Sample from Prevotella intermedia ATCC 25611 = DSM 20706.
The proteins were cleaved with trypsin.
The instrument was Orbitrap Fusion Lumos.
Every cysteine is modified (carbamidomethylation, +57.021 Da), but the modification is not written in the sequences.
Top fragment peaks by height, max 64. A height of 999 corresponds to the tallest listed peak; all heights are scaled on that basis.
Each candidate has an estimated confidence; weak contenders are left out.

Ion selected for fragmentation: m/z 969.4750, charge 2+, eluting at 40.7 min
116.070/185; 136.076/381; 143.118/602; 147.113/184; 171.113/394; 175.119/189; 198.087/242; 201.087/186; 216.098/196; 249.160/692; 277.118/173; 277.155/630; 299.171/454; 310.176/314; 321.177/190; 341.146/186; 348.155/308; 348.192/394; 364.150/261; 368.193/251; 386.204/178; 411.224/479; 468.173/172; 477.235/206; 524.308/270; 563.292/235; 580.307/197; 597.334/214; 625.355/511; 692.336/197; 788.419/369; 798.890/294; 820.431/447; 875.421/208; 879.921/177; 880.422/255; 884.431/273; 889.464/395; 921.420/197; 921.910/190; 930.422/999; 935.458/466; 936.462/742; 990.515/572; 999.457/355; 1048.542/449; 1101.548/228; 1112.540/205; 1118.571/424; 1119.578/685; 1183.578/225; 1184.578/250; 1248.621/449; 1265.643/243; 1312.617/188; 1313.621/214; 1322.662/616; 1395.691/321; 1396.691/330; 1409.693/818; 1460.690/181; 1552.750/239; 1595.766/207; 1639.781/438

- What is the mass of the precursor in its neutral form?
  The expression (m/z − 1.00728) × 2 evaluates to 1936.935 Da.

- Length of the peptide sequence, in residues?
  17 residues in total.

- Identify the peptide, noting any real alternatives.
    AVQSE(+14.02)SGFQTTYTLTYK (good)

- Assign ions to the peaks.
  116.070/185 [unknown]; 136.076/381 [Imm-Y]; 143.118/602 [a2]; 147.113/184 [y1]; 171.113/394 [b2]; 175.119/189 [unknown]; 198.087/242 [internal QS-H2O]; 201.087/186 [unknown]; 216.098/196 [internal QS]; 249.160/692 [unknown]; 277.118/173 [unknown]; 277.155/630 [unknown]; 299.171/454 [b3]; 310.176/314 [y2]; 321.177/190 [unknown]; 341.146/186 [unknown]; 348.155/308 [unknown]; 348.192/394 [unknown]; 364.150/261 [unknown]; 368.193/251 [b4-H2O]; 386.204/178 [b4]; 411.224/479 [y3]; 468.173/172 [unknown]; 477.235/206 [unknown]; 524.308/270 [y4]; 563.292/235 [unknown]; 580.307/197 [unknown]; 597.334/214 [unknown]; 625.355/511 [y5]; 692.336/197 [unknown]; 788.419/369 [y6]; 798.890/294 [unknown]; 820.431/447 [unknown]; 875.421/208 [y15-H2O 2+]; 879.921/177 [unknown]; 880.422/255 [unknown]; 884.431/273 [y15 2+]; 889.464/395 [y7]; 921.420/197 [unknown]; 921.910/190 [unknown]; 930.422/999 [b9-H2O]; 935.458/466 [unknown]; 936.462/742 [unknown]; 990.515/572 [y8]; 999.457/355 [unknown]; 1048.542/449 [unknown]; 1101.548/228 [y9-NH3]; 1112.540/205 [unknown]; 1118.571/424 [y9]; 1119.578/685 [unknown]; 1183.578/225 [unknown]; 1184.578/250 [unknown]; 1248.621/449 [y10-NH3]; 1265.643/243 [y10]; 1312.617/188 [unknown]; 1313.621/214 [unknown]; 1322.662/616 [y11]; 1395.691/321 [unknown]; 1396.691/330 [unknown]; 1409.693/818 [y12]; 1460.690/181 [unknown]; 1552.750/239 [y13]; 1595.766/207 [unknown]; 1639.781/438 [y14]

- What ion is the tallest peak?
  What appears at m/z 930.422 is b9-H2O, namely the first 9 residues (AVQSESGFQ), charge 1+ after loss of water.

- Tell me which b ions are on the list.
  b2, b3 and b4.